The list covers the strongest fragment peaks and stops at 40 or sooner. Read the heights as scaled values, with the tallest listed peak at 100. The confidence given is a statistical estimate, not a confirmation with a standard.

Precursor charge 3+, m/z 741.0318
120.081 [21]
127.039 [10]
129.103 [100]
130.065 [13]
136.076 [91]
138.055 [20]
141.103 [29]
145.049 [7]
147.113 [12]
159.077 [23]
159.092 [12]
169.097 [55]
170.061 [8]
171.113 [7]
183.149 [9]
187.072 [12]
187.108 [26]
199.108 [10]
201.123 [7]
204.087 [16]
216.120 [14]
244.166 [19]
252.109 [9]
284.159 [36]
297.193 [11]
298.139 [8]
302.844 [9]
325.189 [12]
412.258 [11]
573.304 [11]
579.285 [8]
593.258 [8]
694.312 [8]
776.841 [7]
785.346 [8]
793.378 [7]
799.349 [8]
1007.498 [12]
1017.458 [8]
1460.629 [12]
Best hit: DAYKDTHSVDVDNHIVKPAP
Match confidence: 0.90
Chemical formula: C97H149N27O33
Calculated monoisotopic mass: 2220.0811 Da
Mass error: -3.4 ppm
Cleavages seen: 9 of 19
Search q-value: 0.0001
Precursor neutral mass: 2220.074 Da
Specificity: one end was not made by the enzyme
Identified fragments: 136.076 = immonium Y, 169.097 = y2-H2O, 284.159 = y3, 187.108 = y2, 159.077 = a2, 187.072 = b2, 1460.629 = b13, 297.193 = internal KPA, 412.258 = y4, 1017.458 = b9, 799.349 = b14++, 694.312 = b6, 593.258 = b5

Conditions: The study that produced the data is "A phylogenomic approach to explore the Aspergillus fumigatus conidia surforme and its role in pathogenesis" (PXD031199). Sample conditions: material: conidial surface peptides (trypsin shaving); medium: potato dextrose agar. Proteins were digested with trypsin. Source instrument: Q Exactive HF.